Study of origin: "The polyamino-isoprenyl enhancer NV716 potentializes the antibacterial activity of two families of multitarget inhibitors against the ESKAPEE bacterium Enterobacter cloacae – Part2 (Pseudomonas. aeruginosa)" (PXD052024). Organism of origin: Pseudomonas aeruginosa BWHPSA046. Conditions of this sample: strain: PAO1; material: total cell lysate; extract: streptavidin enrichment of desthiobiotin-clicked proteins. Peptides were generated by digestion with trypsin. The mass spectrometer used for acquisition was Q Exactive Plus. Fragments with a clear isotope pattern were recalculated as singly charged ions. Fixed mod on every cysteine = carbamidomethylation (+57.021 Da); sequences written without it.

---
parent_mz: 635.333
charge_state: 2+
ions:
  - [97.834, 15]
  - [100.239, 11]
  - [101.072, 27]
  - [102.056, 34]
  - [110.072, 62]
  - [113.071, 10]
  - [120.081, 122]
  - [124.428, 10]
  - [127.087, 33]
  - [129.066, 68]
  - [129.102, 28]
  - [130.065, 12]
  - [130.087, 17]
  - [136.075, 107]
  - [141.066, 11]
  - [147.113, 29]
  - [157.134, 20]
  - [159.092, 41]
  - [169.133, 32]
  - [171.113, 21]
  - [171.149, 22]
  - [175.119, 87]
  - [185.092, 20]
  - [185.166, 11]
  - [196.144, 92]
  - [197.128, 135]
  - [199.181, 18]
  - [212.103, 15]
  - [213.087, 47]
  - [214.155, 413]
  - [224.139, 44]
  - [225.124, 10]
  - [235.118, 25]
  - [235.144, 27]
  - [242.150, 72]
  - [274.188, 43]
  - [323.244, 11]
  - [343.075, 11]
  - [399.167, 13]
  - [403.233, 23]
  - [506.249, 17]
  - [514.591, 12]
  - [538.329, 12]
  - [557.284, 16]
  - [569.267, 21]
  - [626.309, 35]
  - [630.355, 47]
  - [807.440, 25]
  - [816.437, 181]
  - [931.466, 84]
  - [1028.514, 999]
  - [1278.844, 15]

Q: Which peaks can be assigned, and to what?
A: a1 at 101.072, immonium E at 102.056, immonium W at 159.092, y1 at 175.119, internal PD-CO at 185.092, internal PD at 213.087, a2 at 214.155, b2-H2O at 224.139, b2-NH3 at 225.124, b2 at 242.150, y2 at 274.188, internal PDW at 399.167, y3 at 403.233, y8-NH3++ at 506.249, y5 at 630.355, y6 at 816.437, y7 at 931.466, y8 at 1028.514

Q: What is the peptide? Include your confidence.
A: {"QIPDWNIEVR": "99%"}

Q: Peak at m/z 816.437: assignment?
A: m/z 816.437 is labelled y6, which refers to the last 6 residues (WNIEVR), charge 1+.

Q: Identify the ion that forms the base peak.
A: What appears at m/z 1028.514 is y8, namely the last 8 residues (PDWNIEVR), charge 1+.

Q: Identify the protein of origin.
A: Pterin-4-alpha-carbinolamine dehydratase (phhB, P43335), residues 30 to 39.

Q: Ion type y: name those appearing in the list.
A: y1, y2, y3, y5, y6, y7 and y8.